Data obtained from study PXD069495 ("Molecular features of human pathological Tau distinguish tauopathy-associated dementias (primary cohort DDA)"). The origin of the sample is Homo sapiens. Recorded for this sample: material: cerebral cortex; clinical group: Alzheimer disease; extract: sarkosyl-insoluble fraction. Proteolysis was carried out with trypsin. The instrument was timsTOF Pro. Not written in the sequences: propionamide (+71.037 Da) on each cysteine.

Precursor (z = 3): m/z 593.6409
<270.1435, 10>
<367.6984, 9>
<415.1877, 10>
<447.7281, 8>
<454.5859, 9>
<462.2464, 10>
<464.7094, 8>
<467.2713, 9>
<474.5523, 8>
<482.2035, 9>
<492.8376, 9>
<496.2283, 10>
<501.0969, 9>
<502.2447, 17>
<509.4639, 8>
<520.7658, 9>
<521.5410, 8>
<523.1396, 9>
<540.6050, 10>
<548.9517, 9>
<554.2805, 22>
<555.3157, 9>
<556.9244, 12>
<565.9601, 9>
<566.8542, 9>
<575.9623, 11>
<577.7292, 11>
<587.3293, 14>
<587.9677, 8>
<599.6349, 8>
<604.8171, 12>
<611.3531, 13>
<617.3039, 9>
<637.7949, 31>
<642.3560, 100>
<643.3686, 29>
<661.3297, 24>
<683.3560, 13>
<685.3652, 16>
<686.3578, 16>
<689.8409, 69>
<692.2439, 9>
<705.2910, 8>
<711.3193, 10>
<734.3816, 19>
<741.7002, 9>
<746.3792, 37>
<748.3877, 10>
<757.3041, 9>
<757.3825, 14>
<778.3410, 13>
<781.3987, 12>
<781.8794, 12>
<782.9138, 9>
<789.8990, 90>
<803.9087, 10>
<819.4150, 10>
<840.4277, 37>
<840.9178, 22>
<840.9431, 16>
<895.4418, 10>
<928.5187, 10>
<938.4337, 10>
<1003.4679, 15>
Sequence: VTSIGDVVNHDPVVGDR, 99%
Elemental formula: C75H123N23O27; Monoisotopic mass: 1777.8959 Da; Error: +2.8 ppm; Bond coverage: 9 of 16; Precursor neutral mass: 1777.901 Da; Peptide ends: one end was not made by the enzyme
Fragment assignments:
642.36 → y6
757.38 → y7 +D
447.73 → y8²⁺ +H
554.28 → y10²⁺ +VN
661.33 → y12²⁺ +DV
689.84 → y13²⁺ +G
746.38 → y14²⁺ +I
789.90 → y15²⁺ +S
840.43 → y16²⁺ +T
496.23 → y9-NH3²⁺
781.40 → y15-NH3²⁺
270.14 → b3-H2O
587.97 → parent-NH3³⁺